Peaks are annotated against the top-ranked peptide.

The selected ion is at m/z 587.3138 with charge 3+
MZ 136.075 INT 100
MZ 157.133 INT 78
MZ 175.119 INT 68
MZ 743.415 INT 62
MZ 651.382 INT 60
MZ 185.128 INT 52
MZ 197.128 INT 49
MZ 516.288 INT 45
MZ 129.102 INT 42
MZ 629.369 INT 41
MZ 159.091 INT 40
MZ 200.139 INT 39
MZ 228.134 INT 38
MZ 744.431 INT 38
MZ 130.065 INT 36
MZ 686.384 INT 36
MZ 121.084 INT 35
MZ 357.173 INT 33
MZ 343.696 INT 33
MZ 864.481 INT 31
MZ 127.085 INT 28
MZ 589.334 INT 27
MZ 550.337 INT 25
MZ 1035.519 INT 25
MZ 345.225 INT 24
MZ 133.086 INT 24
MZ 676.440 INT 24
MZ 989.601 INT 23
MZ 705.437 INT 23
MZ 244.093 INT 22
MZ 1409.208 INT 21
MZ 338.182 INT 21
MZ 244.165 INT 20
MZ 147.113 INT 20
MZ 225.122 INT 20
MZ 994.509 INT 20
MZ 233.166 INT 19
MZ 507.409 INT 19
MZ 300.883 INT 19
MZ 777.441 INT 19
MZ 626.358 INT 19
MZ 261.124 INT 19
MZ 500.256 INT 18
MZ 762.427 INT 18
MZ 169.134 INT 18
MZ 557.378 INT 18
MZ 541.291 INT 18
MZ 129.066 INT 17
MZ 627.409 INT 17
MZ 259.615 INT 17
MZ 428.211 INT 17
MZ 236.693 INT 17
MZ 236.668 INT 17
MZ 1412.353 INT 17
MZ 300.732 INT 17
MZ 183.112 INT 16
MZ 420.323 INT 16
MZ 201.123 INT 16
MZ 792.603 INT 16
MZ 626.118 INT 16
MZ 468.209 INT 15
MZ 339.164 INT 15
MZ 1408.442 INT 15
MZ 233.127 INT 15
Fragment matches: 129.102 y1-H2O, 147.113 y1, 157.133 a2, 185.128 b2, 244.165 y2, 343.696 y6^2, 357.173 internal LQD, 428.211 b4, 541.291 b5, 589.334 y5, 686.384 y6, 743.415 y7
Best match: ALQDLLDFTGPPTFPK
Assignment confidence: firm, 99%
Mods: none
Chemical formula: C83H126N18O24
Monoisotopic mass: 1758.9192 Da
Precursor mass error: +0.2 ppm
Intensity explained: 24%
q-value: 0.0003
Residues whose order the peaks leave open: A1-L2, Q3-D4, L6-T9, P12-F14

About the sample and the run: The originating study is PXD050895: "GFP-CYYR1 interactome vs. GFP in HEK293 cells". The biological source of the sample is Homo sapiens. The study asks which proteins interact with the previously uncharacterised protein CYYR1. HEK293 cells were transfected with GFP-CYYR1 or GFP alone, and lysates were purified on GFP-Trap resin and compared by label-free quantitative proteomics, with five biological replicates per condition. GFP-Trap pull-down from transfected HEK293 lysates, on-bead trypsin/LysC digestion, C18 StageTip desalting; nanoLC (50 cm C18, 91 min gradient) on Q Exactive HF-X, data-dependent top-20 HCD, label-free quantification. Recorded for this sample: strain: HEK293; material: cell lysate; extract: GFP-Trap affinity pull-down. The proteins were cleaved with trypsin. Note that the data were acquired on Q Exactive HF-X with HCD fragmentation.